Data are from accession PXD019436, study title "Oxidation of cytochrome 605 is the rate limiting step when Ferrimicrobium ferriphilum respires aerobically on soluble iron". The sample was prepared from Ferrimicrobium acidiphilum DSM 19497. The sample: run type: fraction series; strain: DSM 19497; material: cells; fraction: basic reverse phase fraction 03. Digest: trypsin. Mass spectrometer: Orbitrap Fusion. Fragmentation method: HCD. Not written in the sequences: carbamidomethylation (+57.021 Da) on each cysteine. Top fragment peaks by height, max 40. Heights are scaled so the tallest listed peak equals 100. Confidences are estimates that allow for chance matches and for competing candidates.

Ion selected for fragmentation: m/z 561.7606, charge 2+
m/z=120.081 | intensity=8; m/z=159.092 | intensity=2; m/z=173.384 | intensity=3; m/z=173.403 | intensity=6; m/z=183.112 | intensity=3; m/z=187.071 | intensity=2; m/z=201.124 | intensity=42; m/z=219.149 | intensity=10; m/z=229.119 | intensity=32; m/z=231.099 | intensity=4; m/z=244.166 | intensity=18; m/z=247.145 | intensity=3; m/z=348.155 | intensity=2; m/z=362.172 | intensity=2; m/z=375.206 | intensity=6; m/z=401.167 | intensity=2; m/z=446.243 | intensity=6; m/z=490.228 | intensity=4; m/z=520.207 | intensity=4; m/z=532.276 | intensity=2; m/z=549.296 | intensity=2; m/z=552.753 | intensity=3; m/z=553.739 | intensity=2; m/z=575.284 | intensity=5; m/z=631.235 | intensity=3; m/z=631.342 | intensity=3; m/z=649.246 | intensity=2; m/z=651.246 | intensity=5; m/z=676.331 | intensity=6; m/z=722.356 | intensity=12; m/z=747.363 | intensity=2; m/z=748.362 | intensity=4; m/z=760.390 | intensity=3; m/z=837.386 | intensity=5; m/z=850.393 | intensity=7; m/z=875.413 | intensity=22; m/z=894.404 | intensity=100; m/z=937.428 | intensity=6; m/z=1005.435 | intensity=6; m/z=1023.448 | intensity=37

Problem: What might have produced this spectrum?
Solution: {"VQ[Deamidated]GDFEAMPK": "very strong, 99%"}

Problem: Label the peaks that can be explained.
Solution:
  120.081 imm(F)
  187.071 int(Q[Deamidated]G)
  201.124 a2
  229.119 b2
  244.166 y2
  348.155 int(FEA)
  375.206 y3
  401.167 b4
  446.243 y4
  552.753 precursor-H2O++
  575.284 y5
  722.356 y6
  837.386 y7
  894.404 y8
  1005.435 y9-H2O
  1023.448 y9

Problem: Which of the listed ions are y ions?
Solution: y2, y3, y4, y5, y6, y7, y8 and y9.

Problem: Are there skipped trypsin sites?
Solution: None were missed.

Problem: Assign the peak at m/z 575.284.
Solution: The annotation at m/z 575.284 is y5, which stands for the last 5 residues (EAMPK), charge 1+.